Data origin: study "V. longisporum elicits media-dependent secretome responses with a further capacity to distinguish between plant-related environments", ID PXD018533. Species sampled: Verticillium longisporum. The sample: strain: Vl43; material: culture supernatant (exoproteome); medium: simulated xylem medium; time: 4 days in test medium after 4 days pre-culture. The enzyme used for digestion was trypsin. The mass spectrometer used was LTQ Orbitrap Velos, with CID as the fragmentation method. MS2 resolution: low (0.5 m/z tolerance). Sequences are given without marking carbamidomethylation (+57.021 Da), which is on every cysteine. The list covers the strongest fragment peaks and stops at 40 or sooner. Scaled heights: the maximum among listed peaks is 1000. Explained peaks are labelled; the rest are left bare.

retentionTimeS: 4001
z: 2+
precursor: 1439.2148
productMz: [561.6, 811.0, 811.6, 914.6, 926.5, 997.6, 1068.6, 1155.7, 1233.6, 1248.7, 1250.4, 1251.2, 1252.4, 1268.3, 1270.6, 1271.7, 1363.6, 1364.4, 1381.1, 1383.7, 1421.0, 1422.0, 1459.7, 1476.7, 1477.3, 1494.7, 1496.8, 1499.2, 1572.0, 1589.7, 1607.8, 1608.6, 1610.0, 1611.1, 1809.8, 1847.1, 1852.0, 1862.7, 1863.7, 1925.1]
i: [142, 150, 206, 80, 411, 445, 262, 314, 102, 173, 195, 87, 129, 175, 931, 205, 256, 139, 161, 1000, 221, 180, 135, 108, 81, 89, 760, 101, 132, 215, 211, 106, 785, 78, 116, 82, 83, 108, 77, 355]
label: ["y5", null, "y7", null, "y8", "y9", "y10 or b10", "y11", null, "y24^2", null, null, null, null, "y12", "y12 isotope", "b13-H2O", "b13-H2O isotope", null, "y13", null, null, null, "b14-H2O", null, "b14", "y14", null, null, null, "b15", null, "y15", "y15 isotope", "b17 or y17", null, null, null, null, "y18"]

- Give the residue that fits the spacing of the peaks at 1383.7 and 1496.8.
  Measured gap 113.1 versus residue mass 113.1: a match to leucine or isoleucine (L/I).

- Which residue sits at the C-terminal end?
  R, that is, arginine.

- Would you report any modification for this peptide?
  The answer is no.

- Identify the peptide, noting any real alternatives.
  1) YFAANDLGTDTVLLLDSAADSYAITTR	almost certain, 99%

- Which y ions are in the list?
  y5, y7, y8, y9, y11, y12, y13, y14, y15, y18 and y24.